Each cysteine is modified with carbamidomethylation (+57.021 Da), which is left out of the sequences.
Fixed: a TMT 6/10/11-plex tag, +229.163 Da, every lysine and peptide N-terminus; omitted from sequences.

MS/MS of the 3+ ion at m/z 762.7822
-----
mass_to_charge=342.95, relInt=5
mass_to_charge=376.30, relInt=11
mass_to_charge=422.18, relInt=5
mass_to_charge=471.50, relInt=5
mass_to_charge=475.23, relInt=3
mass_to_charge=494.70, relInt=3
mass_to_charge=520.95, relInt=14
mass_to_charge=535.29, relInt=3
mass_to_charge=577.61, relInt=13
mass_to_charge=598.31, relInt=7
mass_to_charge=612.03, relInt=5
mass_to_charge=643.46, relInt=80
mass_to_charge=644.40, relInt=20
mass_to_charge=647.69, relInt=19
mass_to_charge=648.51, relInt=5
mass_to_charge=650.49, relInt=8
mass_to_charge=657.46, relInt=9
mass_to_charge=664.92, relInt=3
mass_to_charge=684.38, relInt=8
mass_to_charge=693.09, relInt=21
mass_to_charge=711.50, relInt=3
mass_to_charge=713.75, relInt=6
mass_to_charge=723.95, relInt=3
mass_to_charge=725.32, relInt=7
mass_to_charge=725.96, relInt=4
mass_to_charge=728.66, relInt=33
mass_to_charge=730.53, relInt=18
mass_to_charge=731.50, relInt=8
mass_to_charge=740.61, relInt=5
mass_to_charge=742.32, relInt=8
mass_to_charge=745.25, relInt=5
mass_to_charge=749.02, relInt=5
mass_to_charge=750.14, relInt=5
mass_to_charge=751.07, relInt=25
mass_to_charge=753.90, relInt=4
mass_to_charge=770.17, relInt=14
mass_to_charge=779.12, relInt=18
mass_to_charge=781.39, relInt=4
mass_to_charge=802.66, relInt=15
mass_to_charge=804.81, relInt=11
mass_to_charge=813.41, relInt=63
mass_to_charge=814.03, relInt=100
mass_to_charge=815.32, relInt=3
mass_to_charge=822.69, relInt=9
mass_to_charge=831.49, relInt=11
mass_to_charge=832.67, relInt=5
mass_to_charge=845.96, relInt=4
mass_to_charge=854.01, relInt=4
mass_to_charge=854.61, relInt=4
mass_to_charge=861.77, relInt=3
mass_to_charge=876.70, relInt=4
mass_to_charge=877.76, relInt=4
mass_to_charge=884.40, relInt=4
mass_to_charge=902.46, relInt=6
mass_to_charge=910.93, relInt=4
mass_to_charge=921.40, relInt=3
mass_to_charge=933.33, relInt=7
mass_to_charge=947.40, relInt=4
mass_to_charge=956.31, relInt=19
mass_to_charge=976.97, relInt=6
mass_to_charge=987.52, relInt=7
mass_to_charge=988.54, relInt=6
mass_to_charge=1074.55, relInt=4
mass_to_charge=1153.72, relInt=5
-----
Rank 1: LPPLQYVLCAATSPAVK [99%]
Modifications: only the fixed ones
Calculated monoisotopic mass: 2285.3223 Da
Precursor error: +1.1 ppm
Backbone bonds with an ion: 9 of 16
From protein: Transcription factor CP2-like protein 1 (TFCP2L1, Q9NZI6)
Precursor neutral mass: 2285.325 Da
Order taken from the database: L1-L4, Q5-V7, P14-V16
Peak labels:
| m/z | ion |
|---|---|
| 376.30 | y1 |
| 520.95 | b7++ |
| 577.61 | b8++ |
| 643.46 | y4 |
| 644.40 | y4 isotope |
| 650.49 | b4 |
| 657.46 | b9++ |
| 684.38 | b10-H2O++ or b10-NH3++ |
| 693.09 | b10++ |
| 728.66 | b11++ |
| 730.53 | y5 |
| 731.50 | y5 isotope |
| 770.17 | b12-H2O++ |
| 779.12 | b12++ |
| 813.41 | b13-H2O++ |
| 822.69 | b13++ |
| 831.49 | y6 |
| 832.67 | y6 isotope |
| 956.31 | b16++ |
| 1153.72 | b8 |

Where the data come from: Species sampled: Homo sapiens. Conditions of this sample: fraction: 18. Digestion enzyme: trypsin. Precursors were fragmented using CID; instrument: Orbitrap Fusion Lumos. Fragments were measured at unit resolution, so match them within 0.5 m/z.